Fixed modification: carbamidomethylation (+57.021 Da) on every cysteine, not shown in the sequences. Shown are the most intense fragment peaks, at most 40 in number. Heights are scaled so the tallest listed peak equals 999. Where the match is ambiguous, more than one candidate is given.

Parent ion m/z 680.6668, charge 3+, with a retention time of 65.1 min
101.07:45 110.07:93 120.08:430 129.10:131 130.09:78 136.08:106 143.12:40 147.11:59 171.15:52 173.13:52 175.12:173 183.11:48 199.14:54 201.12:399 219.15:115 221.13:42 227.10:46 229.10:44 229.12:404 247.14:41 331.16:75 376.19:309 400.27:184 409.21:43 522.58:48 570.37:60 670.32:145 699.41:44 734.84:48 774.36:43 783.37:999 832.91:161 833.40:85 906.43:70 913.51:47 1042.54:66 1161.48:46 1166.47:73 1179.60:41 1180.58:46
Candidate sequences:
#1 DLFVPECHEDVEAVPKR, secure, 99%
Modified residues: only the fixed ones
Formula: C89H138N24O29S
Calculated mass: 2038.9782 Da
Error: +0.2 ppm
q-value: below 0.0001
Source protein: Ig-like domain-containing protein (MARPO_0023s0068, A0A2R6XCJ3)
Location: 1360-1376
Measured neutral mass: 2038.979 Da
Marked peaks:
110.07  H immonium
120.08  F immonium
175.12  y1
201.12  a2
219.15  int FV-CO
227.10  int PE
229.12  b2
247.14  int FV
376.19  b3
400.27  y3
570.37  y5
670.32  y11 2+
699.41  y6
734.84  y12 2+
774.36  y13-H2O 2+
783.37  y13 2+
832.91  y14 2+
906.43  y15 2+
913.51  y8
1042.54  y9
1179.60  y10

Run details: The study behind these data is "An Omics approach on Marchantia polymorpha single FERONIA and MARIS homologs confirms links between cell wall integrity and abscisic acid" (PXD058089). Sample species: Marchantia polymorpha. Experimental condition: run type: fraction series; material: thallus with rhizoids; pooled conditions: Tak-1, Tak-2, Mpfer-1, Mpmri-1; extract: strong cation exchange fractionation; fraction: SCX fraction 8. Cleaved with trypsin. Data were collected with HCD fragmentation on Q Exactive Plus.